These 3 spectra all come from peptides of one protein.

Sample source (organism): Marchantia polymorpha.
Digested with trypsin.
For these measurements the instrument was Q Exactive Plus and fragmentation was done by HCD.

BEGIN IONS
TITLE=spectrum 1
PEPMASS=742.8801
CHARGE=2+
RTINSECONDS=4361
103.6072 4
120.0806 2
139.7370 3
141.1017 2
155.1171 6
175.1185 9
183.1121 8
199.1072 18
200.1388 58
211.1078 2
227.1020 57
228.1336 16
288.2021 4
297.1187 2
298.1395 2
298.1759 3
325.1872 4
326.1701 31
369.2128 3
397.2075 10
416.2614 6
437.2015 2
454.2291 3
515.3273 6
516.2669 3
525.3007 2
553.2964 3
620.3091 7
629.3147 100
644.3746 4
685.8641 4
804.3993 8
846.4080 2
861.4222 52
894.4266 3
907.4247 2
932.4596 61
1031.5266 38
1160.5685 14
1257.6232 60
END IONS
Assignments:
m/z 175.1185: y(1)
m/z 199.1072: int(PE-CO)
m/z 200.1388: a(2)
m/z 211.1078: b(2)-NH3
m/z 227.1020: int(PE)
m/z 228.1336: b(2)
m/z 288.2021: y(2)
m/z 325.1872: b(3)
m/z 326.1701: int(PEV)
m/z 397.2075: int(PEVA)
m/z 416.2614: y(3)
m/z 437.2015: b(4)-NH3
m/z 454.2291: b(4)
m/z 515.3273: y(4)
m/z 516.2669: y(9)++
m/z 525.3007: a(5)
m/z 553.2964: b(5)
m/z 620.3091: y(11)-H2O++
m/z 629.3147: y(11)++
m/z 644.3746: y(5)
m/z 804.3993: y(6)
m/z 861.4222: y(7)
m/z 932.4596: y(8)
m/z 1031.5266: y(9)
m/z 1160.5685: y(10)
m/z 1257.6232: y(11)
Candidate: NLPEVAGC(+57.02)EVQLR (confidence 0.99)

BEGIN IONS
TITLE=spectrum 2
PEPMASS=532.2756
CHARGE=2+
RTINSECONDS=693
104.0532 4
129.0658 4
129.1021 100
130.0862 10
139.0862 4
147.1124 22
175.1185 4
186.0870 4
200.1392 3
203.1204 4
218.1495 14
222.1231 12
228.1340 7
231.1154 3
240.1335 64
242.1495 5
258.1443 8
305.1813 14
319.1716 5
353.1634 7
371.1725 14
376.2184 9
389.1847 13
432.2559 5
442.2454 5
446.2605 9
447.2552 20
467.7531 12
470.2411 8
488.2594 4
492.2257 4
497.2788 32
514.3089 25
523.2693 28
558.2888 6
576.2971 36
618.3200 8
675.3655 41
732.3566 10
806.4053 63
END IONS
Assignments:
m/z 104.0532: M immonium
m/z 129.1021: y(1)-H2O
m/z 130.0862: y(1)-NH3
m/z 147.1124: y(1)
m/z 200.1392: y(2)-H2O
m/z 203.1204: int(MV-CO)
m/z 218.1495: y(2)
m/z 231.1154: int(MV)
m/z 240.1335: b(2)-H2O
m/z 258.1443: b(2)
m/z 305.1813: y(3)
m/z 371.1725: b(3)-H2O
m/z 376.2184: y(4)
m/z 389.1847: b(3)
m/z 447.2552: y(5)
m/z 467.7531: y(9)++
m/z 470.2411: b(4)-H2O
m/z 523.2693: precursor-H2O++
m/z 558.2888: y(6)-H2O
m/z 576.2971: y(6)
m/z 675.3655: y(7)
m/z 806.4053: y(8)
Candidate: EKMVEAASAK (confidence 0.99)

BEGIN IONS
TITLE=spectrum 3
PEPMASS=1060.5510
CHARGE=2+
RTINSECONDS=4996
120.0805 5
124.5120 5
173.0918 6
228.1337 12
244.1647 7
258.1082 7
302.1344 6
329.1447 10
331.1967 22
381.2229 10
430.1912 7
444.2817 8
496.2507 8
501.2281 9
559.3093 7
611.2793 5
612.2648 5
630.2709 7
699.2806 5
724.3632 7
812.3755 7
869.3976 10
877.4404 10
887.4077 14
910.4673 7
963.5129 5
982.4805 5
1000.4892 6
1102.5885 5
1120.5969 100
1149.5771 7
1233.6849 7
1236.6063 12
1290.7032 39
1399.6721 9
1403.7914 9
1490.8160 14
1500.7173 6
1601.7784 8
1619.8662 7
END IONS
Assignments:
m/z 173.0918: b(2)
m/z 244.1647: y(2)
m/z 258.1082: int(EQ)
m/z 302.1344: b(3)
m/z 329.1447: int(AEQ)
m/z 381.2229: y(3)
m/z 430.1912: b(4)
m/z 496.2507: y(4)
m/z 501.2281: b(5)
m/z 611.2793: y(5)
m/z 612.2648: b(6)-H2O
m/z 630.2709: b(6)
m/z 724.3632: y(6)
m/z 812.3755: b(8)-H2O
m/z 869.3976: b(9)-H2O
m/z 887.4077: b(9)
m/z 910.4673: y(8)
m/z 982.4805: b(10)-H2O
m/z 1000.4892: b(10)
m/z 1102.5885: y(10)-H2O
m/z 1120.5969: y(10)
m/z 1233.6849: y(11)
m/z 1290.7032: y(12)
m/z 1403.7914: y(13)
m/z 1490.8160: y(14)
m/z 1619.8662: y(15)
Candidate: TAEQAESLGIPLSVLDDHPK (confidence 0.99)
Another precursor seems to contribute: VQSGFTTYSGEGFTVDLPSK (2+, m/z 1060.51): b(2) 228.1337, y(3) 331.1967, y(4) 444.2817, y(5) 559.3093, y(9) 963.5129, y(11) 1149.5771, y(12) 1236.6063, y(13) 1399.6721, y(14) 1500.7173

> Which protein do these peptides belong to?
ribose-5-phosphate isomerase (AXG93_855s1030, A0A176VWL8).

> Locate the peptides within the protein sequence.
TAEQAESLGIPLSVLDDHPK (131-150), EKMVEAASAK (178-187), NLPEVAGCEVQLR (226-238).

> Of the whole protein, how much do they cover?
In residues: 43 of 307, or 14%.